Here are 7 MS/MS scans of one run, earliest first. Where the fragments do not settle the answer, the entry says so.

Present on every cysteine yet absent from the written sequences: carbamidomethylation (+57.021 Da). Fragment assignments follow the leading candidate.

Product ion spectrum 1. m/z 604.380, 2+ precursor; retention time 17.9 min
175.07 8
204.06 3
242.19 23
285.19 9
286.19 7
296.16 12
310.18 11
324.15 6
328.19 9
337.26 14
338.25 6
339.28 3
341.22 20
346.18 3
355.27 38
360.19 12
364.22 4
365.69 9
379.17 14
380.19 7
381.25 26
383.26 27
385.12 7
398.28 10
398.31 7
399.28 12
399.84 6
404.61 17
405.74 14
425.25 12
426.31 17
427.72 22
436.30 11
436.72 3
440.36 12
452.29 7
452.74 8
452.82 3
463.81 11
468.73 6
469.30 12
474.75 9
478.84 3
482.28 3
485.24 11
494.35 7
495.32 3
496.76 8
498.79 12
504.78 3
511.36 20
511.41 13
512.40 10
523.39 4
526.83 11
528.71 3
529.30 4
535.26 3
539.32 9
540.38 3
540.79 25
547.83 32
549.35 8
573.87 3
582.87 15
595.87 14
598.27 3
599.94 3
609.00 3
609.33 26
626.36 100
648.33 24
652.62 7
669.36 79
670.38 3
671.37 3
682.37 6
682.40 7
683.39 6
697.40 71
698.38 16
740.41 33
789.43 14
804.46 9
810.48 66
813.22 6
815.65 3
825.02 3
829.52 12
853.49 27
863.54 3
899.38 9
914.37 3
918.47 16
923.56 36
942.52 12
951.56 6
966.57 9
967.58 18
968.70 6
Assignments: y4+ (529.30), y5+ (626.36), y6+ (697.40), y7+ (810.48), y7++ (405.74), y8+ (923.56), y9++ (547.83), b2+ (285.19), b4+ (511.36), y2-NH3+ (286.19), y5-NH3+ (609.33), y9-NH3++ (539.32), b3-NH3+ (381.25), prec-NH3++ (595.87), internal-PPE (324.15)
Peptide call: IK(carb)IIAPPERK
Estimated probability: 0.85
Alternative assignments: (carb)-IKIIAPPERK (confidence 0.05)
These differ only in where the modification sits.
Stretches of unproven order: P7-K10

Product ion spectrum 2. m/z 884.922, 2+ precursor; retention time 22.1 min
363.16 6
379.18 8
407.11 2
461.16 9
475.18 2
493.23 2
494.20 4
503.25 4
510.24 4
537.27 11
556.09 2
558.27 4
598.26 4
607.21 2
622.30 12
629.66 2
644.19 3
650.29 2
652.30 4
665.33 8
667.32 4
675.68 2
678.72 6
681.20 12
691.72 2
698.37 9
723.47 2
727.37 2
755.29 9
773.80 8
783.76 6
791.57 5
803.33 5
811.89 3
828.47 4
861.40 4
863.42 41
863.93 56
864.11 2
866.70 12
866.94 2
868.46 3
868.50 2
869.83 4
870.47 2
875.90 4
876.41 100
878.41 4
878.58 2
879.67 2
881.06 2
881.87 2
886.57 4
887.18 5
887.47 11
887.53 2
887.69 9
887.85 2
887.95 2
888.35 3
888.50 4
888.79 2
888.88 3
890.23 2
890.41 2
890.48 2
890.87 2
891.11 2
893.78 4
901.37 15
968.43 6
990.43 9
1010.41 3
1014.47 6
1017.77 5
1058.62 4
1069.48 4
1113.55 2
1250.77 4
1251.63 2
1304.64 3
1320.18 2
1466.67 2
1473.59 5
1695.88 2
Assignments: none
Peptide call: none found

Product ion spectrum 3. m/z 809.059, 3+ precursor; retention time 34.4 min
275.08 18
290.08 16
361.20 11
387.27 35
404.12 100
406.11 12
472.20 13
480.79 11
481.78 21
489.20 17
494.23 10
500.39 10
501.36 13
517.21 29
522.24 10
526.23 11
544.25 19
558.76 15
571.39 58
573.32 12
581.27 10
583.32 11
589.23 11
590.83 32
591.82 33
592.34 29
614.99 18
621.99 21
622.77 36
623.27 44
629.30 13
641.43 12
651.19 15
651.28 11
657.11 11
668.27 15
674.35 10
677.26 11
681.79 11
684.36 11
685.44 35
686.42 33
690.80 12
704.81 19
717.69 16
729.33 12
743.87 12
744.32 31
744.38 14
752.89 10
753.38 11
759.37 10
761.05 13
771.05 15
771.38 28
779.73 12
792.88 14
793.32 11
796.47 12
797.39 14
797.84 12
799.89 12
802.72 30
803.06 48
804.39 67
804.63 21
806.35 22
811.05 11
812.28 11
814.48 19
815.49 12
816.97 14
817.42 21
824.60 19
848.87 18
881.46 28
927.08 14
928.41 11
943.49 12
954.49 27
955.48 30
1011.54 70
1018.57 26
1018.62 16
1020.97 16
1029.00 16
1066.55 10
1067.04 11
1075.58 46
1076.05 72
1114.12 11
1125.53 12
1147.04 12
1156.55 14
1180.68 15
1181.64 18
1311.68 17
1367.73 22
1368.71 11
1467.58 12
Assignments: y3+ (387.27), y5+ (571.39), y6+ (686.42), y7+ (814.48), y9+ (1018.57), y10+ (1181.64), y12++ (684.36), y13++ (752.89), y15++ (881.46), y17++ (1011.54), y18++ (1076.05), b2+ (275.08), b3+ (404.12), b4+ (517.21), b6+ (793.32), b10++ (622.77), b13++ (806.35), y13-H2O++ (743.87), y13-NH3++ (744.38), y18-H2O++ (1067.04), y19-H2O++ (1147.04), b13-NH3++ (797.84), prec-H2O+++ (803.06), y13++ iso1 (753.38)
Peptide call: NCELFEKHGEYGFQN(deam)ALIVR
Estimated probability: 0.80
Alternative assignments: NCELFEKHGEYGFQ(deam)NALIVR (confidence 0.20)
These differ only in where the modification sits.

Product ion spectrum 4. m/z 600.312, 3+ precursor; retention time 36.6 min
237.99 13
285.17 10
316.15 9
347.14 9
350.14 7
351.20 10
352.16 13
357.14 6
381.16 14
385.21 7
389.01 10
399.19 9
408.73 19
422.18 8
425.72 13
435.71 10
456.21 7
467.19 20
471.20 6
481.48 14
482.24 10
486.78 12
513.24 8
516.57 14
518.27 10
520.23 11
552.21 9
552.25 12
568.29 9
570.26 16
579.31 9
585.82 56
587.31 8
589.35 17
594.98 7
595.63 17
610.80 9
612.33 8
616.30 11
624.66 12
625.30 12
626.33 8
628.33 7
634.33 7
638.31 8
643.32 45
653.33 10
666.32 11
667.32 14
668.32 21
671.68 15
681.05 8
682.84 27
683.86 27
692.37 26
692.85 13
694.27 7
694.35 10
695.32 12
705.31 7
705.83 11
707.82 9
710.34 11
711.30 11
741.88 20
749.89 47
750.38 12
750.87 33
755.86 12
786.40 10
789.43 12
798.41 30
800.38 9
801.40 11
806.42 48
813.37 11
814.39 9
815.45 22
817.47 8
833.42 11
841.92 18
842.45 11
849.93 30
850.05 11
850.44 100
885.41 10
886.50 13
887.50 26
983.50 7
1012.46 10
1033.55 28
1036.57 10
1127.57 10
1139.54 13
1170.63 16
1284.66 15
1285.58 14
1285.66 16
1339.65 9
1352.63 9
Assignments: y5+ (589.35), y7+ (815.45), y8+ (886.50), y9+ (1033.55), y10+ (1170.63), y10++ (585.82), y11+ (1285.66), y11++ (643.32), y12++ (692.85), y13++ (750.38), y15++ (850.44), y7-NH3+ (798.41), y11-H2O++ (634.33), y12-H2O++ (683.86), y15-NH3++ (841.92), internal-DVN(deam)H (467.19), internal-N(deam)HFA (471.20)
Peptide call: VSLDVN(deam)HFAPEELTVK
Estimated probability: 0.65
Alternative assignments: VSLDVNHFAPEELTVK picked at isotope +1 (confidence 0.30)
The 1 Da shift has two readings: isotope or deamidation.

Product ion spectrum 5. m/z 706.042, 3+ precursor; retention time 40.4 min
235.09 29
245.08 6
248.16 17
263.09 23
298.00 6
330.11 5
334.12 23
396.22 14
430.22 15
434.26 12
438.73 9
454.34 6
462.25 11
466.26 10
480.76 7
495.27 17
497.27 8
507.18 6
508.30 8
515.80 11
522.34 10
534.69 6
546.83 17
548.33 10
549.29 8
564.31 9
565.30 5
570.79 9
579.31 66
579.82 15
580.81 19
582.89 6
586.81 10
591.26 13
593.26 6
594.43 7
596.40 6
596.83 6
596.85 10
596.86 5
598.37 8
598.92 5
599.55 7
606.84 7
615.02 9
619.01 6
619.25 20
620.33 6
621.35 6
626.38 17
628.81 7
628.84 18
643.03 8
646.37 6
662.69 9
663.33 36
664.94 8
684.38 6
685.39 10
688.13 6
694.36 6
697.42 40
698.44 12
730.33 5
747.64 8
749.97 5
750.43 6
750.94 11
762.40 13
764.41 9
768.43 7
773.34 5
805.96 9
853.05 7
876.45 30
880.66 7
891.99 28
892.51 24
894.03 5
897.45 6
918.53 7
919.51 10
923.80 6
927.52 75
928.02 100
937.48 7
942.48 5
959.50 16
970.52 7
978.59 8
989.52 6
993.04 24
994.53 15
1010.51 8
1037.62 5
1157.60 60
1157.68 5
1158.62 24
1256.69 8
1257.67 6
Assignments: y2+ (248.16), y4+ (434.26), y5+ (549.29), y6+ (663.33), y7+ (762.40), y8+ (876.45), y8++ (438.73), y9+ (989.52), y9++ (495.27), y11+ (1157.60), y11++ (579.31), y12+ (1256.69), y12++ (628.84), y15++ (805.96), y17++ (891.99), y18++ (927.52), y19++ (993.04), b2+ (263.09), b3+ (334.12), b6+ (619.25), b9+ (959.50), b11++ (564.31), y8-NH3++ (430.22), y11-NH3++ (570.79), y12-NH3++ (620.33), y13-NH3++ (684.38), y18-H2O++ (918.53), b2-H2O+ (245.08), b9-NH3+ (942.48), a2+ (235.09), a6+ (591.26), internal-ILKV (454.34), y18++ iso1 (928.02)
Peptide call: MMAN(deam)GILKVPAINVNDSVTK
Estimated probability: 0.95
Alternative assignments: n/a
Stretches of unproven order: N4-G5, L7-K8, P10-A11, S17-V18, T19-K20

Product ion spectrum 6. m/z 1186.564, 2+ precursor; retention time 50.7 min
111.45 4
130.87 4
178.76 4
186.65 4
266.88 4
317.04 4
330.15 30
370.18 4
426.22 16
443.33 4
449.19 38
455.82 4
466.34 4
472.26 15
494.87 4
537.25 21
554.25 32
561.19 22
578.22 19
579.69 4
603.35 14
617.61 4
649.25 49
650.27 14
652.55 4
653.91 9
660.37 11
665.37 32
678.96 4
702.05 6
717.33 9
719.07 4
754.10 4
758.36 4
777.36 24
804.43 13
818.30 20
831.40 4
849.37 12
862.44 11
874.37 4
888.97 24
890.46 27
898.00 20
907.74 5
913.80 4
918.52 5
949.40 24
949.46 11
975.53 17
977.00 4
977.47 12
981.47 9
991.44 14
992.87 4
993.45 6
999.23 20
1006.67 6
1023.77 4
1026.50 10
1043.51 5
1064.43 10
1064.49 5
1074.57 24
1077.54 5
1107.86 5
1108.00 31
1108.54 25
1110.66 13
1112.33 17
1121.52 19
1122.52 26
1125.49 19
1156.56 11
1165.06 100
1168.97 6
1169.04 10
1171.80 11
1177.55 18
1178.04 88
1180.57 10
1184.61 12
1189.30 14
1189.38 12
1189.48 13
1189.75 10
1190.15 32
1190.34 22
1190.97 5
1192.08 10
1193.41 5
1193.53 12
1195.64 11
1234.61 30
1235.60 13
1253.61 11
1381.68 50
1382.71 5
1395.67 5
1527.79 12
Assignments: y4+ (554.25), y5+ (717.33), y7+ (977.47), y8+ (1064.49), y9+ (1121.52), y10+ (1234.61), y11+ (1381.68), y14++ (862.44), y17++ (1026.50), b3+ (449.19), b4+ (578.22), b5+ (649.25), b6+ (777.36), b8+ (991.44), b12+ (1395.67), y15-H2O++ (888.97), b4-NH3+ (561.19), b7-H2O+ (874.37), prec-H2O++ (1177.55), prec-NH3++ (1178.04)
Peptide call: (carb)-NYQEAKDVFLGSFLYEYSR
Estimated probability: 0.85
Alternative assignments: n/a
Stretches of unproven order: N1-Y2, D7-V8, F13-L14, E16-R19

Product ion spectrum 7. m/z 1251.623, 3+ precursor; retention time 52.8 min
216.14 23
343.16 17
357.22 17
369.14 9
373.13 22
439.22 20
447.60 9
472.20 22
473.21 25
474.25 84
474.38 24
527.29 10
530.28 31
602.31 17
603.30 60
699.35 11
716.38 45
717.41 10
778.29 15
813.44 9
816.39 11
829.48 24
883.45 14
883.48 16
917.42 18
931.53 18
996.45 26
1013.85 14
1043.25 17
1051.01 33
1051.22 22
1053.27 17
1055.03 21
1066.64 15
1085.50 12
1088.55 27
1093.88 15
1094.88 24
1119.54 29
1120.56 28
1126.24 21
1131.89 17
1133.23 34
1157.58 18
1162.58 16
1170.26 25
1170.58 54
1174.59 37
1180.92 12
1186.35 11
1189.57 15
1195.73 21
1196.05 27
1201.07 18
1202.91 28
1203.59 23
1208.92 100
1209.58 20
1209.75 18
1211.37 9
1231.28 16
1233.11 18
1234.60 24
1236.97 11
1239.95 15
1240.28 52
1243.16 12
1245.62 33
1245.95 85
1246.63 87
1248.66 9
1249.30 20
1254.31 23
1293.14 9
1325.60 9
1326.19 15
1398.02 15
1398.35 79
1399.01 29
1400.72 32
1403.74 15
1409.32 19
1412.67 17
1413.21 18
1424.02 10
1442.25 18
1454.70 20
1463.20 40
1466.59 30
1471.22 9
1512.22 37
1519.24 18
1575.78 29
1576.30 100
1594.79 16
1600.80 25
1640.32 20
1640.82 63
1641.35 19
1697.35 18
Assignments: y5+ (602.31), b8+ (917.42), b22++ (1234.60), b25++ (1412.67), b26++ (1463.20), b28++ (1576.30), b29++ (1640.82), b30++ (1697.35), y3-NH3+ (343.16), y20-H2O++ (1174.59), b11-H2O+ (1170.58), b26-NH3++ (1454.70), prec-H2O+++ (1245.62), prec-NH3+++ (1245.95)
Peptide call: TIDDLEETLASAKEEN(deam)VEIHQTLDQTLLELNNL
Estimated probability: 0.15
Alternative assignments: TIDDLEETLASAKEENVEIHQ(deam)TLDQTLLELNNL (confidence 0.10); TIDDLEETLASAKEENVEIHQTLDQTLLELNN(deam)L (confidence 0.05)
These differ only in where the modification sits.

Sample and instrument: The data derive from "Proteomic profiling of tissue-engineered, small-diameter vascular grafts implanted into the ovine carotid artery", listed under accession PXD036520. The sample material stems from Ovis aries. Proteomic profiling of biodegradable small-diameter tissue-engineered vascular grafts explanted from the sheep carotid artery after long-term implantation, to find molecular signatures of graft remodelling or failure. Grafts are compared with intact contralateral carotid arteries from the same animals. Proteolytic enzyme: trypsin. Data acquired on timsTOF Pro.